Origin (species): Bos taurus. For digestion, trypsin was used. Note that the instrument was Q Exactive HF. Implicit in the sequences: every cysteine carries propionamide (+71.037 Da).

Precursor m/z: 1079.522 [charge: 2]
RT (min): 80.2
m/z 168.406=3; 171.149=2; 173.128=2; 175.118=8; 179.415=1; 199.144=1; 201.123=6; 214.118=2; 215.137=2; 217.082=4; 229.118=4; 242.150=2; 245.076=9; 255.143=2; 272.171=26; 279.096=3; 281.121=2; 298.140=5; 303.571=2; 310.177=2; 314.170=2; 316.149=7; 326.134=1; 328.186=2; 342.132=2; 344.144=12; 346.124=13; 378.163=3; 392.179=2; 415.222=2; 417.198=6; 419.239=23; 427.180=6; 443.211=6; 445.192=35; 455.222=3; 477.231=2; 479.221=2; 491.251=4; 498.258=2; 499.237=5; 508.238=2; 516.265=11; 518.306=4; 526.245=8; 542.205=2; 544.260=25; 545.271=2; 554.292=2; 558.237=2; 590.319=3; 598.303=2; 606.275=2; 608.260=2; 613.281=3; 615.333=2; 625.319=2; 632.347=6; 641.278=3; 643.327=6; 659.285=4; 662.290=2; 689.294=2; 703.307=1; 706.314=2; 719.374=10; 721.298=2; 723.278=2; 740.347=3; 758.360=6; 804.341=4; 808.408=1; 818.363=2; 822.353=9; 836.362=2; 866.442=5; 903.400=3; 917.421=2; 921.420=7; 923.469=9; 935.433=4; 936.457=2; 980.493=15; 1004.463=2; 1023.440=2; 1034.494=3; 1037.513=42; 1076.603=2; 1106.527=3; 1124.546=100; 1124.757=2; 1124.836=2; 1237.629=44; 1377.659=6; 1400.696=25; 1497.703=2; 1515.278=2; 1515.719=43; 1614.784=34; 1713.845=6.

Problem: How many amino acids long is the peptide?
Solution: Residues: 20.

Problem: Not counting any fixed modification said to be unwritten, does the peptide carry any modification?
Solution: The answer is no.

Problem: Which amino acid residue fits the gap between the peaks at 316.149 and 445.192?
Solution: The two peaks differ by 129.043; this matches glutamate (E), residue mass 129.043.

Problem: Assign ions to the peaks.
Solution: y1+ +R (175.118); y2+ +P (272.171); y3+ +F (419.239); y4+ +V (518.306); y5+ +N (632.347); y7+ +FS (866.442); y8+ +G (923.469); y9+ +G (980.493); y10+ +G (1037.513); y11+ +S (1124.546); y12+ +I (1237.629); y13+ +Y (1400.696); y14+ +D (1515.719); y15+ +V (1614.784); y16+ +V (1713.845); b2+ +VT (201.123); b3+ +D (316.149); b4+ +E (445.192); b5+ +V (544.260); b6+ +V (643.327); b7+ +D (758.360); b8+ +Y (921.420); b9+ +I (1034.494); y2-NH3+ (255.143); y11-H2O+ (1106.527); y14-H2O+ (1497.703); b3-H2O+ (298.140); b4-H2O+ (427.180); b5-H2O+ (526.245); b6-H2O+ (625.319); b7-H2O+ (740.347); b8-H2O+ (903.400); a2+ (173.128); a4+ (417.198); a5+ (516.265); a6+ (615.333); VV-CO internal (171.149); VV internal (199.144); NV internal (214.118); TD internal (217.082); EV internal (229.118); DE internal (245.076); DY internal (279.096); EVV-H2O internal (310.177); VVD internal (314.170); DEV-H2O internal (326.134); EVV internal (328.186); DEV internal (344.144); TDE internal (346.124); VDY internal (378.163); DYI internal (392.179); DEVV internal (443.211); VVDY internal (477.231); VDYI internal (491.251)

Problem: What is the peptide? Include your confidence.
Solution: VTDEVVDYISGGGFSNVFPR
ID confidence: 99%

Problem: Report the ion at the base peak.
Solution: It is y11+ at m/z 1124.546: the last 11 residues (SGGGFSNVFPR), charge 1+.

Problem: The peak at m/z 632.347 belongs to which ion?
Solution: m/z: 632.347 | Ion: y5+ | Description: the last 5 residues (NVFPR), charge 1+